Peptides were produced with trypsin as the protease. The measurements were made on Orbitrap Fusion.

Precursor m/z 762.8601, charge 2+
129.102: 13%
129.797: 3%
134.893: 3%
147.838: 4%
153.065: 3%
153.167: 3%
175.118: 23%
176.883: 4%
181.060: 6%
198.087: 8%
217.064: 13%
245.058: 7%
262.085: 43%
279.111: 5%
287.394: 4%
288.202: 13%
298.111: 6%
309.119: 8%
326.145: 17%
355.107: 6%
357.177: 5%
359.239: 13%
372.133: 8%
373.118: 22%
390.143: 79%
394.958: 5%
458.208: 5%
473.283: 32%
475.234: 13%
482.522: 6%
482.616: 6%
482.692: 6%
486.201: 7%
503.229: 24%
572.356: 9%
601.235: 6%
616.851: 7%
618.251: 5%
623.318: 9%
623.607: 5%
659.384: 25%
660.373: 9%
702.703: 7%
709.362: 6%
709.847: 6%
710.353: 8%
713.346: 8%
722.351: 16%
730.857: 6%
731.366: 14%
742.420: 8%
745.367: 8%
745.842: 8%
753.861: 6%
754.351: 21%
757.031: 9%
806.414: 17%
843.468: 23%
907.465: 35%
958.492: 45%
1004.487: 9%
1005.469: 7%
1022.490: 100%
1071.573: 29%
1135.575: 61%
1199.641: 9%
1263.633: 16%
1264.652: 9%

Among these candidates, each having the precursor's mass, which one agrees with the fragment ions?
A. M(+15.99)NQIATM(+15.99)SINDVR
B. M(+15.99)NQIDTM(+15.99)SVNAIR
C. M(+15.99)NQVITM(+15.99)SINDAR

Result: B, M(+15.99)NQIDTM(+15.99)SVNAIR. Tally of matched b and y ions: 7 for A, 15 for B and 6 for C.

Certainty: very strong, 99%
Fragment matches:
| m/z | ion |
|---|---|
| 175.118 | y1 |
| 198.087 | b2-CH4SO |
| 245.058 | b2-NH3 |
| 262.085 | b2 |
| 288.202 | y2 |
| 326.145 | b3-CH4SO |
| 357.177 | internal QID |
| 359.239 | y3 |
| 372.133 | b3-H2O |
| 373.118 | b3-NH3 |
| 390.143 | b3 |
| 473.283 | y4 |
| 475.234 | a4 |
| 486.201 | b4-NH3 |
| 503.229 | b4 |
| 572.356 | y5 |
| 618.251 | b5 |
| 623.318 | y11-H2O 2+ |
| 659.384 | y6 |
| 730.857 | p-CH4SO 2+ |
| 742.420 | y7-CH4SO |
| 753.861 | p-H2O 2+ |
| 754.351 | p-NH3 2+ |
| 806.414 | y7 |
| 843.468 | y8-CH4SO |
| 907.465 | y8 |
| 958.492 | y9-CH4SO |
| 1004.487 | y9-H2O |
| 1005.469 | y9-NH3 |
| 1022.490 | y9 |
| 1071.573 | y10-CH4SO |
| 1135.575 | y10 |
| 1199.641 | y11-CH4SO |
| 1263.633 | y11 |